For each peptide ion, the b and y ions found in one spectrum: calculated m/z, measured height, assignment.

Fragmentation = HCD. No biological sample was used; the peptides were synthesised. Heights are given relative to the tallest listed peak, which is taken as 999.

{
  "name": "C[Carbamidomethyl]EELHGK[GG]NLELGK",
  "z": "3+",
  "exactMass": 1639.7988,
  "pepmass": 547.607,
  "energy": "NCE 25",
  "peaks": [[147.11, 130, "y1"], [204.13, 190, "y2"], [290.08, 250, "b2"], [317.22, 200, "y3"], [335.14, 90, "b5²⁺"], [419.12, 120, "b3"], [446.26, 120, "y4"], [484.72, 80, "b7²⁺"], [486.78, 150, "y8²⁺"], [555.31, 230, "y9²⁺"], [559.34, 70, "y5"], [598.28, 50, "b9²⁺"], [611.85, 350, "y10²⁺"], [662.80, 160, "b10²⁺"], [669.27, 90, "b5"], [673.39, 190, "y6"], [676.37, 999, "y11²⁺"], [719.34, 70, "b11²⁺"], [740.89, 460, "y12²⁺"], [747.85, 50, "b12²⁺"], [972.55, 150, "y8"]]
}

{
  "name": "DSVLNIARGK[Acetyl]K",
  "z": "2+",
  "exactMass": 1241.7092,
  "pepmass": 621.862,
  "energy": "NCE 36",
  "peaks": [[147.11, 130, "y1"], [203.07, 270, "b2"], [302.13, 360, "b3"], [317.22, 20, "y2"], [357.73, 20, "y6²⁺"], [374.24, 80, "y3"], [414.76, 120, "y7²⁺"], [415.22, 50, "b4"], [471.30, 300, "y8²⁺"], [520.83, 120, "y9²⁺"], [529.26, 20, "b5"], [530.34, 70, "y4"], [564.35, 80, "y10²⁺"], [601.38, 440, "y5"], [714.46, 340, "y6"], [828.51, 999, "y7"], [869.48, 40, "b8"], [926.51, 20, "b9"], [941.59, 819, "y8"], [1040.66, 60, "y9"], [1096.61, 50, "b10"]]
}

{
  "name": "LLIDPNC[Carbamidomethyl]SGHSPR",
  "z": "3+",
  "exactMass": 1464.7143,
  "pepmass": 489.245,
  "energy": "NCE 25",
  "peaks": [[227.18, 230, "b2"], [272.17, 20, "y2"], [340.26, 20, "b3"], [359.20, 20, "y3"], [455.29, 10, "b4"], [457.70, 30, "y8²⁺"], [506.22, 999, "y9²⁺"], [553.28, 20, "y5"], [563.74, 400, "y10²⁺"], [620.28, 679, "y11²⁺"], [640.32, 30, "y6"], [676.82, 120, "y12²⁺"], [800.35, 40, "y7"], [914.39, 20, "y8"], [1011.44, 50, "y9"]]
}

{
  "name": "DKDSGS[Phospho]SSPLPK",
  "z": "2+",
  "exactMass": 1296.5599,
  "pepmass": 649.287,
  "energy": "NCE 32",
  "peaks": [[147.11, 120, "y1"], [244.13, 160, "b2"], [244.17, 999, "y2"], [357.25, 30, "y3"], [359.16, 190, "b3"], [446.19, 50, "b4"], [454.30, 130, "y4"], [541.33, 40, "y5"], [628.37, 70, "y6"], [844.27, 40, "b8"], [852.39, 30, "y8"], [939.42, 170, "y9"], [1054.41, 210, "b10"]]
}

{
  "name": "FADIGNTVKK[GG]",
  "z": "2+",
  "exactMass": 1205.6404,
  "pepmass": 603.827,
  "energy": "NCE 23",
  "peaks": [[219.11, 180, "b2"], [261.16, 150, "y1"], [334.14, 509, "b3"], [389.25, 160, "y2"], [437.26, 30, "y7²⁺"], [447.22, 170, "b4"], [488.32, 70, "y3"], [494.77, 220, "y8²⁺"], [504.25, 90, "b5"], [530.29, 100, "y9²⁺"], [589.37, 110, "y4"], [618.29, 40, "b6"], [703.41, 210, "y5"], [719.34, 40, "b7"], [760.43, 999, "y6"], [818.40, 70, "b8"], [873.52, 220, "y7"], [946.50, 60, "b9"], [988.54, 370, "y8"], [1059.58, 40, "y9"]]
}

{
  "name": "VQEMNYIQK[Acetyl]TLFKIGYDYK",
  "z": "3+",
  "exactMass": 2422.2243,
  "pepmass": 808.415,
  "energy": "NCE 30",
  "peaks": [[147.11, 180, "y1"], [228.13, 999, "b2"], [310.18, 829, "y2"], [357.18, 420, "b3"], [425.20, 140, "y3"], [488.22, 30, "b4"], [588.27, 40, "y4"], [624.34, 80, "y10²⁺"], [645.29, 350, "y5"], [709.39, 150, "y11²⁺"], [758.37, 280, "y6"], [769.39, 330, "b12²⁺"], [773.42, 260, "y12²⁺"], [829.96, 519, "y13²⁺"], [886.47, 220, "y7"], [911.49, 370, "y14²⁺"], [968.51, 400, "y15²⁺"], [1033.54, 250, "y8"], [1034.03, 430, "y16²⁺"], [1098.56, 939, "y17²⁺"], [1146.62, 200, "y9"], [1247.67, 260, "y10"], [1417.77, 130, "y11"], [1545.83, 130, "y12"], [1658.92, 30, "y13"]]
}

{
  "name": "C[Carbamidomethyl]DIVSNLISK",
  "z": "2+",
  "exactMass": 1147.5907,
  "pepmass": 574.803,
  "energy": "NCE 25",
  "peaks": [[147.11, 60, "y1"], [234.14, 290, "y2"], [276.06, 999, "b2"], [347.23, 100, "y3"], [389.15, 859, "b3"], [437.27, 20, "y8²⁺"], [460.31, 40, "y4"], [488.22, 160, "b4"], [574.36, 150, "y5"], [661.39, 829, "y6"], [689.29, 10, "b6"], [760.46, 899, "y7"], [802.38, 50, "b7"], [873.54, 430, "y8"], [915.46, 20, "b8"], [988.57, 90, "y9"]]
}

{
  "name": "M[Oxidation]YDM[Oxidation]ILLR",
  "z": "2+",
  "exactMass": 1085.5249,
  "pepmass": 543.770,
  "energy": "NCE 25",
  "peaks": [[175.12, 410, "y1"], [288.20, 490, "y2"], [311.11, 370, "b2"], [331.21, 10, "y5²⁺"], [388.72, 50, "y6²⁺"], [401.29, 559, "y3"], [426.13, 160, "b3"], [470.25, 90, "y7²⁺"], [514.37, 280, "y4"], [573.17, 130, "b4"], [661.41, 310, "y5"], [686.25, 100, "b5"], [776.43, 999, "y6"], [799.34, 100, "b6"], [912.42, 50, "b7"], [939.50, 230, "y7"]]
}

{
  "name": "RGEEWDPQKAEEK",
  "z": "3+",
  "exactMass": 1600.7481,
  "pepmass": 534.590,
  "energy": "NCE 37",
  "peaks": [[147.11, 130, "y1"], [214.13, 20, "b2"], [276.16, 120, "y2"], [329.65, 20, "b5²⁺"], [343.17, 100, "b3"], [405.20, 40, "y3"], [415.22, 360, "y7²⁺"], [472.22, 440, "b4"], [476.24, 200, "y4"], [599.29, 30, "b10²⁺"], [604.33, 250, "y5"], [630.30, 70, "y10²⁺"], [658.29, 140, "b5"], [663.81, 20, "b11²⁺"], [732.39, 90, "y6"], [773.32, 999, "b6"], [829.44, 160, "y7"], [870.37, 20, "b7"], [998.43, 70, "b8"]]
}

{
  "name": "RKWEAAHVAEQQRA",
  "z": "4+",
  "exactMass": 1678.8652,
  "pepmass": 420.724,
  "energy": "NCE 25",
  "peaks": [[236.14, 20, "b3²⁺"], [246.16, 20, "y2"], [251.64, 10, "y4²⁺"], [285.20, 20, "b2"], [293.82, 130, "b7³⁺"], [326.85, 100, "b8³⁺"], [350.53, 140, "b9³⁺"], [351.68, 20, "y6²⁺"], [374.21, 100, "y3"], [393.54, 80, "b10³⁺"], [401.21, 20, "y7²⁺"], [436.23, 30, "b11³⁺"], [440.23, 999, "b7²⁺"], [469.74, 20, "y8²⁺"], [489.77, 130, "b8²⁺"], [502.27, 150, "y4"], [505.26, 20, "y9²⁺"], [525.29, 80, "b9²⁺"], [530.95, 10, "b13³⁺"], [540.78, 40, "y10²⁺"], [589.81, 70, "b10²⁺"], [605.30, 30, "y11²⁺"], [631.32, 280, "y5"], [702.35, 180, "y6"], [742.40, 30, "b6"], [801.42, 20, "y7"]]
}

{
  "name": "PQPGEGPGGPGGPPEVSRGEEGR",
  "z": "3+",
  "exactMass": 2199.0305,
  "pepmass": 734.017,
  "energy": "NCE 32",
  "peaks": [[175.12, 30, "y1"], [226.12, 380, "b2"], [232.14, 90, "y2"], [361.18, 30, "y3"], [445.23, 20, "y8²⁺"], [509.24, 10, "b5"], [547.25, 30, "y5"], [606.80, 50, "y11²⁺"], [635.31, 20, "y12²⁺"], [663.82, 20, "y13²⁺"], [712.35, 170, "y14²⁺"], [740.86, 70, "y15²⁺"], [769.37, 70, "y16²⁺"], [817.90, 240, "y17²⁺"], [846.41, 290, "y18²⁺"], [889.45, 10, "y8"], [910.93, 60, "y19²⁺"], [931.43, 10, "b11"], [939.44, 120, "y20²⁺"], [987.97, 999, "y21²⁺"], [1052.00, 10, "y22²⁺"], [1212.60, 10, "y11"]]
}

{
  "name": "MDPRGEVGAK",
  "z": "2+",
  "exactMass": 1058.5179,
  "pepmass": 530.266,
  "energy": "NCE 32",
  "peaks": [[147.11, 50, "y1"], [218.15, 10, "y2"], [275.17, 10, "y3"], [374.24, 20, "y4"], [407.23, 999, "y8²⁺"], [813.46, 10, "y8"]]
}